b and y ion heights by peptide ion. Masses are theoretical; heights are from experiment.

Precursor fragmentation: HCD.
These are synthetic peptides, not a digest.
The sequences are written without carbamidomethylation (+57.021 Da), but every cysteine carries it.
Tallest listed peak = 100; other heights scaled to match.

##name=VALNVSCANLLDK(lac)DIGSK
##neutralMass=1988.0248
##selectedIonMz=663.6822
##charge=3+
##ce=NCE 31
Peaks
• 147.1128 (16) [y1]
• 171.1128 (34) [b2]
• 234.1448 (11) [y2]
• 260.1423 (1) [y5++]
• 284.1969 (7) [b3]
• 291.1663 (38) [y3]
• 360.2003 (3) [y6++]
• 398.2398 (23) [b4]
• 404.2504 (26) [y4]
• 417.7138 (5) [y7++]
• 474.2558 (12) [y8++]
• 497.3082 (20) [b5]
• 519.2773 (24) [y5]
• 530.7979 (2) [y9++]
• 584.3402 (8) [b6]
• 587.8193 (1) [y10++]
• 719.3934 (32) [y6]
• 735.8847 (2) [b13++]
• 744.3709 (3) [b7]
• 834.4203 (100) [y7]
• 849.9402 (1) [b15++]
• 909.9669 (1) [y16++]
• 929.4509 (7) [b9]
• 947.5044 (59) [y8]
• 1042.5350 (1) [b10]
• 1060.5885 (14) [y9]
• 1174.6313 (6) [y10]
• 1245.6685 (3) [y11]

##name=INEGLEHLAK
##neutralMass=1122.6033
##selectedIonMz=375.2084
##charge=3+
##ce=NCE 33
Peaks
• 147.1128 (100) [y1]
• 218.1499 (50) [y2]
• 228.1343 (19) [b2]
• 234.6501 (3) [y4++]
• 299.1714 (3) [y5++]
• 331.2340 (43) [y3]
• 355.7134 (2) [y6++]
• 384.2242 (9) [y7++]
• 453.7376 (10) [b8++]
• 468.2929 (40) [y4]
• 597.3355 (41) [y5]
• 710.4196 (14) [y6]
• 767.4410 (45) [y7]
• 793.3839 (2) [b7]
• 896.4836 (7) [y8]
• 906.4680 (12) [b8]

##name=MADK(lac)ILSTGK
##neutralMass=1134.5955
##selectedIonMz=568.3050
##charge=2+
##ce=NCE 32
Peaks
• 147.1128 (61) [y1]
• 203.0849 (69) [b2]
• 204.1343 (38) [y2]
• 253.1527 (1) [y5++]
• 305.1819 (35) [y3]
• 318.1118 (16) [b3]
• 392.2140 (98) [y4]
• 409.7527 (12) [y7++]
• 495.2522 (6) [b9++]
• 502.7848 (13) [y9++]
• 505.2980 (89) [y5]
• 518.2279 (38) [b4]
• 618.3821 (92) [y6]
• 631.3120 (21) [b5]
• 818.4982 (33) [y7]
• 932.4758 (6) [b8]
• 933.5251 (100) [y8]
• 1004.5623 (80) [y9]

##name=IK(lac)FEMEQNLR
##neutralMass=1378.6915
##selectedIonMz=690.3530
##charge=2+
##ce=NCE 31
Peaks
• 175.1190 (36) [y1]
• 288.2030 (13) [y2]
• 314.2074 (92) [b2]
• 402.2459 (16) [y3]
• 460.2187 (1) [y7++]
• 461.2758 (10) [b3]
• 530.3045 (19) [y4]
• 590.3184 (3) [b4]
• 633.8110 (2) [y9++]
• 659.3471 (22) [y5]
• 790.3876 (22) [y6]
• 919.4302 (30) [y7]
• 1066.4987 (100) [y8]

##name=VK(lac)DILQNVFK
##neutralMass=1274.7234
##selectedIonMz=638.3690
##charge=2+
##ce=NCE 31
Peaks
• 147.1128 (19) [y1]
• 294.1812 (28) [y2]
• 300.1918 (48) [b2]
• 318.1792 (1) [y5++]
• 321.1971 (1) [b5++]
• 385.2263 (2) [b6++]
• 393.2496 (6) [y3]
• 415.2187 (48) [b3]
• 431.2633 (1) [y7++]
• 491.7820 (1) [b8++]
• 507.2926 (19) [y4]
• 528.3028 (10) [b4]
• 588.8348 (13) [y9++]
• 635.3511 (23) [y5]
• 641.3868 (4) [b5]
• 748.4352 (38) [y6]
• 769.4454 (1) [b6]
• 861.5193 (22) [y7]
• 883.4883 (7) [b7]
• 976.5462 (100) [y8]
• 982.5568 (2) [b8]
• 1129.6252 (1) [b9]
• 1176.6624 (12) [y9]

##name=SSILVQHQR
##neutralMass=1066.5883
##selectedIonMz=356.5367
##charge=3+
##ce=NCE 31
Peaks
• 175.0713 (25) [b2]
• 175.1190 (21) [y1]
• 220.6219 (7) [y3++]
• 284.6512 (9) [y4++]
• 288.1554 (4) [b3]
• 303.1775 (22) [y2]
• 334.1854 (41) [y5++]
• 390.7274 (100) [y6++]
• 401.2395 (1) [b4]
• 440.2365 (50) [y3]
• 447.2694 (50) [y7++]
• 490.7854 (14) [y8++]
• 568.2950 (72) [y4]
• 667.3634 (69) [y5]
• 765.4254 (1) [b7]
• 780.4475 (27) [y6]

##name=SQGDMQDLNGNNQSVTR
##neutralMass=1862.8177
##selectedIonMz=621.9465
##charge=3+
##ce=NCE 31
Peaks
• 175.1190 (63) [y1]
• 216.0979 (77) [b2]
• 231.6372 (1) [y4++]
• 273.1194 (6) [b3]
• 276.1666 (44) [y2]
• 295.6665 (1) [y5++]
• 352.6879 (4) [y6++]
• 375.2350 (36) [y3]
• 388.1463 (25) [b4]
• 409.7094 (1) [y7++]
• 462.2671 (100) [y4]
• 495.2416 (5) [y9++]
• 519.1868 (15) [b5]
• 551.7836 (2) [y10++]
• 590.3256 (50) [y5]
• 647.2454 (9) [b6]
• 704.3686 (41) [y6]
• 762.2723 (43) [b7]
• 818.4115 (18) [y7]
• 875.3564 (7) [b8]
• 875.4330 (46) [y8]
• 989.3993 (1) [b9]
• 989.4759 (41) [y9]
• 1102.5599 (5) [y10]
• 1217.5869 (5) [y11]
• 1274.5066 (1) [b12]

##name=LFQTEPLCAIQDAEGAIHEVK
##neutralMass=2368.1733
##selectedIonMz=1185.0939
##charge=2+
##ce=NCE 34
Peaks
• 147.1128 (30) [y1]
• 261.1598 (52) [b2]
• 389.2183 (40) [b3]
• 512.2827 (98) [y4]
• 625.3668 (29) [y5]
• 753.4254 (60) [y7]
• 875.9432 (27) [y16++]
• 882.4680 (33) [y8]
• 953.5051 (88) [y9]
• 1068.5320 (54) [y10]
• 1196.5906 (53) [y11]
• 1309.6747 (39) [y12]
• 1380.7118 (45) [y13]
• 1540.7424 (39) [y14]
• 1750.8793 (100) [y16]

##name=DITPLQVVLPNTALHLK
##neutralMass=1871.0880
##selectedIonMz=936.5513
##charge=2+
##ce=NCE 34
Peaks
• 147.1128 (4) [y1]
• 229.1183 (18) [b2]
• 260.1969 (4) [y2]
• 330.1660 (10) [b3]
• 397.2558 (20) [y3]
• 427.2187 (3) [b4]
• 447.2638 (2) [y8++]
• 503.8058 (1) [y9++]
• 510.3398 (10) [y4]
• 540.3028 (2) [b5]
• 581.3770 (5) [y5]
• 668.3614 (3) [b6]
• 682.4246 (4) [y6]
• 767.4298 (4) [b7]
• 771.9719 (2) [y14++]
• 796.4676 (3) [y7]
• 822.4958 (1) [y15++]
• 866.4982 (2) [b8]
• 893.5203 (100) [y8]
• 1006.6044 (42) [y9]
• 1105.6729 (55) [y10]
• 1204.7412 (37) [y11]
• 1332.7998 (12) [y12]
• 1445.8839 (5) [y13]
• 1542.9366 (14) [y14]

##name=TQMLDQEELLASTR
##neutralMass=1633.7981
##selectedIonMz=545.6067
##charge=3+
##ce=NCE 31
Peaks
• 175.1190 (96) [y1]
• 230.1135 (39) [b2]
• 274.1635 (5) [y5++]
• 276.1666 (8) [y2]
• 330.7056 (2) [y6++]
• 361.1540 (33) [b3]
• 363.1987 (34) [y3]
• 434.2358 (100) [y4]
• 547.3198 (89) [y5]
• 581.2910 (5) [y10++]
• 589.2650 (12) [b5]
• 660.4039 (38) [y6]
• 789.4465 (11) [y7]
• 846.3662 (6) [b7]
• 975.4088 (18) [b8]
• 1088.4928 (2) [b9]
• 1161.5746 (2) [y10]